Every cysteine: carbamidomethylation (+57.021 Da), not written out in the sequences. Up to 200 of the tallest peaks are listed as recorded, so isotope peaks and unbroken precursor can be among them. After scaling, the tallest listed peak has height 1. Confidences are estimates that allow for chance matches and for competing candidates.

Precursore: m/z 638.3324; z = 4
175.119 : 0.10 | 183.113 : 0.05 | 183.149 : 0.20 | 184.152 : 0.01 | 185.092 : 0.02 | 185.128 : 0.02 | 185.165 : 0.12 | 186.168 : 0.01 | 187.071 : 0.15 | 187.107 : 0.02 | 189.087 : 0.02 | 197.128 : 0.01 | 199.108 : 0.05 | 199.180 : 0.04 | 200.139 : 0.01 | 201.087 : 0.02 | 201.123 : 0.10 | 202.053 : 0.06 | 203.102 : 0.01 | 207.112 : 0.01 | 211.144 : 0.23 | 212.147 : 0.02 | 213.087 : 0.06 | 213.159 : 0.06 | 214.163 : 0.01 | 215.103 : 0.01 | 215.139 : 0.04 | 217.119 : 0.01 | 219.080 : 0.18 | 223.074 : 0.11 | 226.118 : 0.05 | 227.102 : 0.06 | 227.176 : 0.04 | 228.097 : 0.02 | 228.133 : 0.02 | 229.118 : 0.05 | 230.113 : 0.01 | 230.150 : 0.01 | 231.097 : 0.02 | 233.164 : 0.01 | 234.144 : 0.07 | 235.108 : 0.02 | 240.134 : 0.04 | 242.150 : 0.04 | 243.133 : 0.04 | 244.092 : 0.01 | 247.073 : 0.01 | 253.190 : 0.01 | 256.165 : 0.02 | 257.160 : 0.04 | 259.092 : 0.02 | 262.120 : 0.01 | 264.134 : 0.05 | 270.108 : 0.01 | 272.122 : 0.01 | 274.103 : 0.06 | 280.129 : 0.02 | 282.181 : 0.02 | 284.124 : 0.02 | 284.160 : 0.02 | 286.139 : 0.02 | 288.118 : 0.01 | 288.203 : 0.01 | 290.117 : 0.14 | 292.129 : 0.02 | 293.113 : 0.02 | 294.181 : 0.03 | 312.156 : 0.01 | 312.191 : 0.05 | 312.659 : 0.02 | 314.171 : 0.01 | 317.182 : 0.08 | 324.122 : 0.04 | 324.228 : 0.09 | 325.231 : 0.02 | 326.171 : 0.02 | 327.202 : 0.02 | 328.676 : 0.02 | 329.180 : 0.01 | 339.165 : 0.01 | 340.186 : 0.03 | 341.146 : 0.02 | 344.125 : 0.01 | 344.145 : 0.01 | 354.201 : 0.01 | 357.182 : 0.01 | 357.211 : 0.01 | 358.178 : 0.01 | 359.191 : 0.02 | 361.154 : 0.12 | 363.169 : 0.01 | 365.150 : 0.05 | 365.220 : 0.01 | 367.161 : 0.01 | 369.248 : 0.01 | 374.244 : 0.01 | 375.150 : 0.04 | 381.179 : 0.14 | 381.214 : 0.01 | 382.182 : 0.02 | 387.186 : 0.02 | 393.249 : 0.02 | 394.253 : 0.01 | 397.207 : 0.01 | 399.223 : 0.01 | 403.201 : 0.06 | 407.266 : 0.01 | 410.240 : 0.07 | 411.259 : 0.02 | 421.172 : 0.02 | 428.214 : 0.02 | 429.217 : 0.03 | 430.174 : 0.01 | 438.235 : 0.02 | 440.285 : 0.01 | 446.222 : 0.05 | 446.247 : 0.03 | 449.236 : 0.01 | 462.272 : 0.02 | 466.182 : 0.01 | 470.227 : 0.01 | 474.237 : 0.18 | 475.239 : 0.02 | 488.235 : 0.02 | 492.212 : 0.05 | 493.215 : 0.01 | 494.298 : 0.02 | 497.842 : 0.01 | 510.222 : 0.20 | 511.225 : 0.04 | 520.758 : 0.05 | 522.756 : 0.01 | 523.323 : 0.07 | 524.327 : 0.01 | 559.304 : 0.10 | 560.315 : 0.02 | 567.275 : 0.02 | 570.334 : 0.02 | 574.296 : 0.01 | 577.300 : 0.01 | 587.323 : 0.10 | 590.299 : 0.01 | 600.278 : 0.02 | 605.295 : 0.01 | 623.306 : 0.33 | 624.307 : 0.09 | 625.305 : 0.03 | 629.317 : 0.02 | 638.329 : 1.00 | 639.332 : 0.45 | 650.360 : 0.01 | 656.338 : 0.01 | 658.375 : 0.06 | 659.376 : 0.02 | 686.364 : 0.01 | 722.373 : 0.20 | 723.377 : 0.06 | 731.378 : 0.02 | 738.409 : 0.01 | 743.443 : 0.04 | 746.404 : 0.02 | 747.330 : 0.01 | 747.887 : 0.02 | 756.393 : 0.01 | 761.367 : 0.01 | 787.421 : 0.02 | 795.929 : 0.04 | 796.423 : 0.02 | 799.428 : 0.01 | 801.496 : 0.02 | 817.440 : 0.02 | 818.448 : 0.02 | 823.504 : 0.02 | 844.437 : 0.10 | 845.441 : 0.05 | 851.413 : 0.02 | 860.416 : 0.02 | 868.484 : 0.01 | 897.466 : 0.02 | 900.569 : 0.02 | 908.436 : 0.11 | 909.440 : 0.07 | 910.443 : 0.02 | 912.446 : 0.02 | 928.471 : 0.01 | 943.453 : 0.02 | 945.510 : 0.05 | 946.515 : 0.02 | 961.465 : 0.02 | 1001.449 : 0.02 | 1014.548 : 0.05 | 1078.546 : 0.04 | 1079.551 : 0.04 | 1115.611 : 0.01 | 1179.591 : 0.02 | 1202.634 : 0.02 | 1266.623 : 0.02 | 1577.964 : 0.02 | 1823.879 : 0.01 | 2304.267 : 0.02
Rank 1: AM(ox)AALLSGETPLLSTGLGEVLEM(ox)SK [99%]
Modifications: oxidation on M2 and oxidation on M23
Chemical formula: C109H188N26O39S2
Theoretical neutral mass: 2549.2968 Da
Explained intensity: 54%
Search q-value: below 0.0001
From protein: Exported protein (VSAL_I2192, B6EIK7)
Residues: 197-221
Organism: Aliivibrio salmonicida
Measured neutral mass: 2549.300 Da
Residues the ladder does not order: A1-M2, S7-G8, P11-L13, G16-L17, S24-K25
Assignments: 638.329 parent^4, 623.306 y5, 722.373 y6, 510.222 y4, 474.237 b5, 219.080 b2, 290.117 b3, 381.179 y3, 361.154 b4, 908.436 y8, 587.323 b6, 559.304 y5-64, 844.437 y8-64, 624.307 y5 M+1, 324.228 internal PLL, 317.182 y3-64, 234.144 y2, 523.323 b6-64, 410.240 b5-64, 909.440 y8 M+1, 658.375 y6-64, 274.103 internal SGE, 723.377 y6 M+1, 403.201 internal M(ox)AAL, 492.212 y4-18, 1014.548 y10-64, 845.441 y8-64 M+1, 446.222 y4-64, 312.191 internal TPL, 226.118 b3-64, 375.150 internal SGET, 1078.546 y10, 511.225 y4 M+1, 1079.551 y10 M+1, 625.305 y5 M+2, 294.181 internal TPL-18, 286.139 internal GEV, 475.239 b5 M+1, 256.165 internal AAL, 382.182 y3 M+1, 411.259 internal PLLS, 659.376 y6-64 M+1, 1266.623 y12, 325.231 internal PLL M+1, 910.443 y8 M+2, 851.413 y7, 731.378 b8, 796.423 b9-64, 1179.591 y11, 897.466 b10-64, 359.191 internal LSTG, 961.465 b10, 787.421 y7-64, 228.133 internal GLG, 860.416 b9, 387.186 internal LSGE, 943.453 b10-18, 493.215 y4-18 M+1, 524.327 b6-64 M+1, 656.338 b7-18, 217.119 y2-17, 605.295 y5-18, 262.120 a3, 270.108 internal GET-18, 590.299 y11^2, 399.223 internal LGEV, 329.180 internal TGLG, 363.169 y3-18, 288.118 internal GET, 369.248 internal AALL, 312.156 y5^2

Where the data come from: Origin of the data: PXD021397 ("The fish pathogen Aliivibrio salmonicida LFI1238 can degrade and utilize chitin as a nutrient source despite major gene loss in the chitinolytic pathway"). Derived from Aliivibrio salmonicida LFI1238. Cultures in minimal medium with 1% beta-chitin harvested at mid-exponential phase; supernatant, pellet and chitin-bound fractions; BugBuster lysis, TCA precipitation, short SDS-gel cleanup, in-gel trypsin digestion, C18 ZipTip; label-free LC-MS/MS on Q Exactive. The sample: strain: LFI1238; medium: minimal medium with 1% beta-chitin as sole carbon source; time: mid-exponential phase. The digest was prepared with trypsin. The fragmentation method was HCD, and the measurements were made on Q Exactive.